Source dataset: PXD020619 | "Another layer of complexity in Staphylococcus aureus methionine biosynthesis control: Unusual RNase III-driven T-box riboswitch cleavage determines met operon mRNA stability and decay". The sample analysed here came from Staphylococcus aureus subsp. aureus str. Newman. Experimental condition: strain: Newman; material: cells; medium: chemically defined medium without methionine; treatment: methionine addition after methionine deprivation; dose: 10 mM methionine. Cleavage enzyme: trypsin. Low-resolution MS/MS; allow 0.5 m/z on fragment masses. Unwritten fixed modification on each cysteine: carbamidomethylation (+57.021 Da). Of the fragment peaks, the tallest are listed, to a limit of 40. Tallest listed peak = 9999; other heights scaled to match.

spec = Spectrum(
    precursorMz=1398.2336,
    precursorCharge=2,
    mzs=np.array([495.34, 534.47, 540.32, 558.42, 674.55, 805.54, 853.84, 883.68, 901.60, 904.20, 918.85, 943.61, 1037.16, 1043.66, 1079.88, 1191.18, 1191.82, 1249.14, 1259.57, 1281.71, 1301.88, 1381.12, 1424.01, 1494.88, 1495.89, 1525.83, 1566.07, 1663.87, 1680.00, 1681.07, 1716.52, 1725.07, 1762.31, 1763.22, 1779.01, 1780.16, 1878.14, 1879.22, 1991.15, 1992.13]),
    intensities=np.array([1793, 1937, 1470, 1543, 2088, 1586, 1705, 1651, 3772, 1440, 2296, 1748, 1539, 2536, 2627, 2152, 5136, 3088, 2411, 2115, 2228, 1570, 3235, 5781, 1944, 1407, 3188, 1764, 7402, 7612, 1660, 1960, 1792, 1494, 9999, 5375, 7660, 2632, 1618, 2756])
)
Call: LADDNYLLVVNAANTEK(+8)DFNWILK(+8)
Confidence: probable
Bond coverage: 11 of 23 | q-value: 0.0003 | Species: Staphylococcus aureus | Order not fixed by the main ion series: L1-D3, N5-L7, N14-E16, D18-K24
Annotated peaks: y15 = 1779.01; y16 = 1878.14; y14 M+1 = 1681.07; y14 = 1680.00; y12 = 1494.88; y15 M+1 = 1780.16; b8-17 = 901.60; y11 = 1424.01; y13 = 1566.07; y21^2+ = 1249.14; y16 M+1 = 1879.22; y8 = 1079.88; b12 = 1301.88; y20^2+ = 1191.18; b6-18 = 674.55; y12 M+1 = 1495.89; y7 = 943.61; y17 = 1991.15; b7 = 805.54